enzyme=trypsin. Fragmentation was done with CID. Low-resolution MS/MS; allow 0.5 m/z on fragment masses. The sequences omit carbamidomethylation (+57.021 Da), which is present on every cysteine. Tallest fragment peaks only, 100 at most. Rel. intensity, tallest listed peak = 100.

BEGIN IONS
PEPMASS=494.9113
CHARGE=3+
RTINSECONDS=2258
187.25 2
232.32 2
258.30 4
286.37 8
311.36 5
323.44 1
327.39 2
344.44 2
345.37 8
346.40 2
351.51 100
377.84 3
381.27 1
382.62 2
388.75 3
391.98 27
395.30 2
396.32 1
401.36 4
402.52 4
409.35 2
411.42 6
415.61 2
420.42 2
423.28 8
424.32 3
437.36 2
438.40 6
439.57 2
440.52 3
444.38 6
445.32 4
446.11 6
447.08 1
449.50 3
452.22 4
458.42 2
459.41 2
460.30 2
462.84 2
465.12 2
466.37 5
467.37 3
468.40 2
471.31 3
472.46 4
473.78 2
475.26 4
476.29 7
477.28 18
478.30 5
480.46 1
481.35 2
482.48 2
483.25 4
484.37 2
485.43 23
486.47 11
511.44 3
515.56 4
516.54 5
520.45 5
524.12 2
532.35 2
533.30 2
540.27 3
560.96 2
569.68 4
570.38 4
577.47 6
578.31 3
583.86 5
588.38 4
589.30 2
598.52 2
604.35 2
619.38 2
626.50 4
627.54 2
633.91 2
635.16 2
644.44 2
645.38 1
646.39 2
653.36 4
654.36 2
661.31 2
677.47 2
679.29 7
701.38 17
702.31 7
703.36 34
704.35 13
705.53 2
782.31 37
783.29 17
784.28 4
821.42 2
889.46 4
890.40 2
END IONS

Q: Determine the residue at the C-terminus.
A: Arginine, symbol R.

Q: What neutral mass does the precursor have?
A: 1481.712 Da, the result of (m/z minus 1.00728) times 3.

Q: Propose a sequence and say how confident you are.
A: CHLELEPCVIGR
Conf.: almost certain, 99%

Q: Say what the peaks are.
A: y3 = 345.37, y6++ = 351.51, b6++ = 391.98, y4 = 444.38, b4 = 540.27, y5 = 604.35, b5 = 653.36, b5 iso1 = 654.36, y6 = 701.38, y6 iso1 = 702.31, b6 = 782.31, b6 iso1 = 783.29

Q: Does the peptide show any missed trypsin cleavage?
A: No missed sites.

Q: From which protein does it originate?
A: Uncharacterized protein (CHLRE_05g240850v5, A8J841), residues 211 to 222.